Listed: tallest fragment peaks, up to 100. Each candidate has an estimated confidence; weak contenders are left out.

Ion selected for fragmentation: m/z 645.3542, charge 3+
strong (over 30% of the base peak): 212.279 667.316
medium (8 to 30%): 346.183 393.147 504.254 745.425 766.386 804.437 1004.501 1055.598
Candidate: LVKGFEAPVNLVYSAGNR
Match confidence: fairly confident
Mods: none
Formula: C88H140N24O25
Precursor mass error: -0.7 ppm
Intensity explained: 69%
Backbone bonds with an ion: 6 of 17
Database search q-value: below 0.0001
Order not fixed by the main ion series: L1-A7, P8-N10, S14-A15, G16-R18
Peaks accounted for: 346.183 is y3, 504.254 is y5, 667.316 is y6, 766.386 is y7, 745.425 is b7, 1055.598 is b10

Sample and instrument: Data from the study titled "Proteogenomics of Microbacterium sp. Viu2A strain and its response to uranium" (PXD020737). Species: Microbacterium sp. Sample details: strain: Viu2A. For digestion, trypsin was used. Instrument for these spectra: Q Exactive HF.